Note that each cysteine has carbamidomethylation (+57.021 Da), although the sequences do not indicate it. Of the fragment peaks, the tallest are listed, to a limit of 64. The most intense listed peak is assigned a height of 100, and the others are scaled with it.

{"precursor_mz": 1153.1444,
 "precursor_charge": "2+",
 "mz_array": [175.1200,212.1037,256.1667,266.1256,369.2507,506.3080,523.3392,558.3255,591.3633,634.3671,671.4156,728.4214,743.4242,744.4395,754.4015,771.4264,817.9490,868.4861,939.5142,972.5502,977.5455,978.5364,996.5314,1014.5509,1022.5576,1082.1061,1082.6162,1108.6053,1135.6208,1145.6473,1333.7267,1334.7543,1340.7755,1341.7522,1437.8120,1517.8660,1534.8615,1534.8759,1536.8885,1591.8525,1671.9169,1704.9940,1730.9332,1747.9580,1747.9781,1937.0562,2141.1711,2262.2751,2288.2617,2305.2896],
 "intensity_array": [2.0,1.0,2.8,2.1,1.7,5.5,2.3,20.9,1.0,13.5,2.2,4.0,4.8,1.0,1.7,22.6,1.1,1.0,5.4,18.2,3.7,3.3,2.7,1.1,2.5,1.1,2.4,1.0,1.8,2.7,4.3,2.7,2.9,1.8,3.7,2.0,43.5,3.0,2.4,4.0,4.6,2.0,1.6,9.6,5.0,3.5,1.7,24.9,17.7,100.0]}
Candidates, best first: {"(carb)-VILHQHPPGPTIPGFLPNSLK": "fair"}
Neutral mass: 2304.274 Da
Peak assignments: [(558.3255, "y5"), (671.4156, "y6"), (972.5502, "y9"), (1340.7755, "y13"), (1437.8120, "y14"), (1534.8615, "y15"), (1671.9169, "y16"), (1937.0562, "y18"), (1082.1061, "y20^2+"), (256.1667, "b2"), (369.2507, "b3"), (506.3080, "b4"), (634.3671, "b5"), (771.4264, "b6"), (868.4861, "b7"), (1022.5576, "b9"), (1333.7267, "b12"), (817.9490, "b15^2+"), (1747.9580, "b16"), (1517.8660, "y15-NH3"), (754.4015, "b6-NH3"), (1730.9332, "b16-NH3"), (1014.5509, "b19-H2O^2+"), (2141.1711, "b20-H2O"), (2305.2896, "prec"), (212.1037, "int(PN)"), (266.1256, "int(HQ)"), (1082.6162, "y20^2+ isotope")]

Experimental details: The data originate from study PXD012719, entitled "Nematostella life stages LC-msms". Organism(s): Nematostella vectensis. enzyme=trypsin. Analysis was carried out on Q Exactive. Where isotope peaks gave a fragment's charge, it was converted to its singly charged m/z.